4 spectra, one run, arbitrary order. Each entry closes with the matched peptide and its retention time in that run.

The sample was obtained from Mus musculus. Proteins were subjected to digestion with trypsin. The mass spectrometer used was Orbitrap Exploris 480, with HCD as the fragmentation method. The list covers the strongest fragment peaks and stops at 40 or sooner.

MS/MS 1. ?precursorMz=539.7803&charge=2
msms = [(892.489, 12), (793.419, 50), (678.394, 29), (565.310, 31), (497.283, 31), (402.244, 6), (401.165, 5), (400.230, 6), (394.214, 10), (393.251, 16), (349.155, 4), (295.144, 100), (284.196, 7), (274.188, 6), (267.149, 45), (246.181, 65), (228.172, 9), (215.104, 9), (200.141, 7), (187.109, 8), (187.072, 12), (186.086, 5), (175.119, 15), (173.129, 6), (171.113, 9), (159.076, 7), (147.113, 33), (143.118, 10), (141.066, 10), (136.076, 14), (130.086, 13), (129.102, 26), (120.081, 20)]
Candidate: ADVDLYQVR (99%)
Peaks accounted for:
mz,ion
136.08,imm. Y
159.08,a2
175.12,y1
187.07,b2
274.19,y2
401.17,b4
402.24,y3
565.31,y4
678.39,y5
793.42,y6
892.49,y7
RT (min): 64.4

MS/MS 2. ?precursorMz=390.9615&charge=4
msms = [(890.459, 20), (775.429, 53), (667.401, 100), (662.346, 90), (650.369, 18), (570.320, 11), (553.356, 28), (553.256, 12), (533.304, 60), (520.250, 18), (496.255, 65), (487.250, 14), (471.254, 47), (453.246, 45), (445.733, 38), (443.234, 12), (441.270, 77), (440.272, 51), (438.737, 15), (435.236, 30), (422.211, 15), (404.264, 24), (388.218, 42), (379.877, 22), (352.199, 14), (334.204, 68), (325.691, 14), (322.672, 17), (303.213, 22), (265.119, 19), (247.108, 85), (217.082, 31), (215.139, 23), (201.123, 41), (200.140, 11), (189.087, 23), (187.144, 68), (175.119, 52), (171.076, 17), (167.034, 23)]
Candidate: KGPSTVTDLEETKR (99%)
Peaks accounted for:
mz,ion
171.08,int(ST-H2O)
175.12,y1
189.09,int(ST)
201.12,int(TV)
217.08,int(TD)
303.21,y2
322.67,y5-H2O++
352.20,b4-H2O
388.22,y6++
404.26,y3
445.73,y7++
453.25,b5-H2O
471.25,b5
487.25,y8-H2O++
496.26,y8++
533.30,y4
570.32,b6
662.35,y5
775.43,y6
890.46,y7
RT (min): 39.9

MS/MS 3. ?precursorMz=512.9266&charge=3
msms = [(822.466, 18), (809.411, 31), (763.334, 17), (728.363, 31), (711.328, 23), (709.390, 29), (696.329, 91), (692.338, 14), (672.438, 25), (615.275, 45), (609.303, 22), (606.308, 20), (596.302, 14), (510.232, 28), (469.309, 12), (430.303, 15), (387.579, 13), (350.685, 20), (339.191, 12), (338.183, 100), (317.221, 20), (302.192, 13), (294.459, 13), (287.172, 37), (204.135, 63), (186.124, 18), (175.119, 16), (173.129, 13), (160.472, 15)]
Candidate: DEKQNLLSVGDYR (99%)
Peaks accounted for:
mz,ion
175.12,y1
338.18,y2
510.23,y4
609.30,y5
615.28,b5
696.33,y6
711.33,b6-NH3
728.36,b6
809.41,y7
RT (min): 72.7

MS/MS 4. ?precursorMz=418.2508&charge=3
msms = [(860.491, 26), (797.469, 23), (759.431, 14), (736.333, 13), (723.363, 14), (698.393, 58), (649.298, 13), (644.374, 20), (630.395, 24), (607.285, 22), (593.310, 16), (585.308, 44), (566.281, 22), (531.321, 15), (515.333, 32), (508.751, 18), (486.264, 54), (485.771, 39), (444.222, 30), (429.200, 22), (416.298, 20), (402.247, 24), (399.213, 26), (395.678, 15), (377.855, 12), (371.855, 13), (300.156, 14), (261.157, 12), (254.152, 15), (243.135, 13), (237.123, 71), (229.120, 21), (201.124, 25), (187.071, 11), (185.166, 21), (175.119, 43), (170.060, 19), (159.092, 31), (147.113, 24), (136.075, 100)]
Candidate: VKDLVLSVHSR (99%)
Peaks accounted for:
mz,ion
175.12,y1
399.21,y3
585.31,y5
698.39,y6
797.47,y7
Likely interfering peptide: RADTYELQVR, charge 3, m/z 417.55; its peaks: y3 402.25, b4 444.22, y4 515.33, b5 607.29, y5 644.37, b6 736.33
RT (min): 49.4